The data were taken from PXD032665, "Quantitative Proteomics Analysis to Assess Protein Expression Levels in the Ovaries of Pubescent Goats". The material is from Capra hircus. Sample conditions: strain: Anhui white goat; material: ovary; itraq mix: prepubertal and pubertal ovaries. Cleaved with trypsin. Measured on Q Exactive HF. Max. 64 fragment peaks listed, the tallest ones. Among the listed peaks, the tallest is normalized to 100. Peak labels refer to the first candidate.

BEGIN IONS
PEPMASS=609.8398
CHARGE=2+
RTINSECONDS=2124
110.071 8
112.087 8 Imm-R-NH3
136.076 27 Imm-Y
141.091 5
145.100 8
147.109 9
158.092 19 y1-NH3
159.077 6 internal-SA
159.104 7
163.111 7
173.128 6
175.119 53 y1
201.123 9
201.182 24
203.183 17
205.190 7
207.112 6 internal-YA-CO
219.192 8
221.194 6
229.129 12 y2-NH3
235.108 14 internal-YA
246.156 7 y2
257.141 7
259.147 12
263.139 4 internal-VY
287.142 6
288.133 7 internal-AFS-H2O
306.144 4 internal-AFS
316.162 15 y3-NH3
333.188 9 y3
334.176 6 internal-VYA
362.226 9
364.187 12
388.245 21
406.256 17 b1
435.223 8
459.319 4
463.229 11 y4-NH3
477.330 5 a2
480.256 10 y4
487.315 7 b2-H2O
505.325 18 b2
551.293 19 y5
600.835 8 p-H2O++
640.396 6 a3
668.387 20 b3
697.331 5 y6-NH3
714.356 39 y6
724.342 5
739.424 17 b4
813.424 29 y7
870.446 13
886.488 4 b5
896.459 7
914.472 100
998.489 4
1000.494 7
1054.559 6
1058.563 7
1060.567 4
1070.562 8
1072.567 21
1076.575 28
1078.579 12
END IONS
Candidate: [+304.2054]-TVYAFSAR
Assignment confidence: 99%
Molecular formula: C49[13C]7H87N14[15N]O15; Calculated mass: 1217.6711 Da; Matched intensity: 49%; Bond coverage: 7 of 7; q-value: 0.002; Observed mass: 1217.665 Da; Residues whose order the peaks leave open: none